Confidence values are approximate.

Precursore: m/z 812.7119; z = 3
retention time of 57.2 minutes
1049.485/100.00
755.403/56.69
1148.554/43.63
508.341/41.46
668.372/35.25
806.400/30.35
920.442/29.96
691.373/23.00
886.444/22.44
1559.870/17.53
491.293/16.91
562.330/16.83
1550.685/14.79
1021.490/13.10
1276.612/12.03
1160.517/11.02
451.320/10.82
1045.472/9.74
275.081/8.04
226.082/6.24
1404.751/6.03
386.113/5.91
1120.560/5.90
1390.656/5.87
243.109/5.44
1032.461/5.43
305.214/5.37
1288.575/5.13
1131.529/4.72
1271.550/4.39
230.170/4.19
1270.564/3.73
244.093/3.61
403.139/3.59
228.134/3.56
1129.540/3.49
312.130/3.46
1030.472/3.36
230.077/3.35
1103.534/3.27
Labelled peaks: 226.082 NE-H2O internal | 228.134 VQ internal | 230.077 DN internal | 243.109 QN internal | 244.093 NE internal | 275.081 NC[Carbamidomethyl] internal | 305.214 intact tag | 403.139 QNC[Carbamidomethyl] internal | 451.320 y1 | 491.293 b1 | 508.341 y2 | 562.330 b2 | 668.372 y3 | 691.373 b3 | 755.403 y4 | 806.400 b4 | 886.444 y5 | 920.442 b5 | 1021.490 a6 | 1032.461 b6-NH3 | 1049.485 b6 | 1120.560 a7 | 1131.529 b7-NH3 | 1148.554 b7 | 1160.517 y7 | 1270.564 y8-H2O | 1271.550 y8-NH3 | 1276.612 b8 | 1288.575 y8 | 1390.656 b9 | 1550.685 b10
Call: [TMTpro]-WAEDNEVQNC[Carbamidomethyl]MSC[Carbamidomethyl]GK[TMTpro] (high)
Modifications: a TMTpro tag on the N-terminus, carbamidomethylation on C10, carbamidomethylation on C13 and a TMTpro tag on K15 | Chemical formula: C88[13C]14H160N24[15N]4O34S3 | Calculated mass: 2435.1165 Da | Matched intensity: 91% | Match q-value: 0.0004 | Protein match: Early endosome antigen 1 (Eea1, A0A8I6AIN6) | Precursor neutral mass: 2435.114 Da

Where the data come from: The sample material stems from Rattus norvegicus. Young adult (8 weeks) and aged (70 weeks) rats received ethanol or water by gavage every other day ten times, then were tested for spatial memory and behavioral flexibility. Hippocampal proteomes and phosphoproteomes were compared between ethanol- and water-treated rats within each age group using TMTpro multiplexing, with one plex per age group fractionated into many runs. The sample: material: hippocampus; time: young adult (8 weeks old at start); tmt mix: ethanol gavage and water gavage rats; fraction: 20. The digest was prepared with trypsin. Note that the instrument was Q Exactive HF.